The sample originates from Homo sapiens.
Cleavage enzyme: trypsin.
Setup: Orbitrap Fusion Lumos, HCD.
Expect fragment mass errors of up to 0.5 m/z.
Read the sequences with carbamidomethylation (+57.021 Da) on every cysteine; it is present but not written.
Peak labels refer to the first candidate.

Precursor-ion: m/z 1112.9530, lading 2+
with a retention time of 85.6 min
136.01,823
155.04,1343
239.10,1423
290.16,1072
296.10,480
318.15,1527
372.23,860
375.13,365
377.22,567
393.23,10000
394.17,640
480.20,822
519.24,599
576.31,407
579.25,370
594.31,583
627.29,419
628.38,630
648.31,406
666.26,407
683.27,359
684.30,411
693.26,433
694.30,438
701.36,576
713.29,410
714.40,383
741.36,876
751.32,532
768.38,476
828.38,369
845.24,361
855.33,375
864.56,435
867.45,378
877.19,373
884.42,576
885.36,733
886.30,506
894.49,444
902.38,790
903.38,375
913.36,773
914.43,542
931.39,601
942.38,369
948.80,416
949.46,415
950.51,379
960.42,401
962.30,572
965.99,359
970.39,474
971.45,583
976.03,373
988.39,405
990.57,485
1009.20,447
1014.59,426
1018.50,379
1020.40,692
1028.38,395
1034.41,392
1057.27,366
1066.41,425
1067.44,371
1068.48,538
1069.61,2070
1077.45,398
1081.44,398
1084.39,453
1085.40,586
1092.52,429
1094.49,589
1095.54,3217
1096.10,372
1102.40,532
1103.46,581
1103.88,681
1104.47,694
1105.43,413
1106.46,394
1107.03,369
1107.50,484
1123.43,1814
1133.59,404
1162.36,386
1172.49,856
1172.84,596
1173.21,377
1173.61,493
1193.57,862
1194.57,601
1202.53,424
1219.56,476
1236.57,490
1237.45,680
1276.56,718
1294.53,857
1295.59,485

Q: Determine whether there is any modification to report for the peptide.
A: No modifications to list.

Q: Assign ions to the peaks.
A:
239.10	y2
296.10	y3
393.23	y4
480.20	y5
594.31	y7
741.36	y8
855.33	y9
1123.43	y13
1237.45	y15
1294.53	y16
377.22	b4
768.38	b8
931.39	b9
988.39	b10
1102.40	b12
375.13	y4-H2O
519.24	y6-H2O
576.31	y7-H2O
1219.56	y15-H2O
1276.56	y16-H2O
579.25	b6-H2O
693.26	b7-H2O
694.30	b7-NH3
751.32	b8-NH3
913.36	b9-H2O
970.39	b10-H2O
1028.38	b11-NH3
1084.39	b12-H2O
1085.40	b12-NH3
683.27	a7
960.42	a10
136.01	Imm-Y
394.17	y4 13C

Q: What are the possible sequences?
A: GFGDGYNGYGGGPGGGNFGGSPGYG (near certain)

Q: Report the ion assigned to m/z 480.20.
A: At m/z 480.20 the ion is y5, which denotes the last 5 residues (SPGYG), charge 1+.

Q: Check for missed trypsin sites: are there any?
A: No missed cleavages.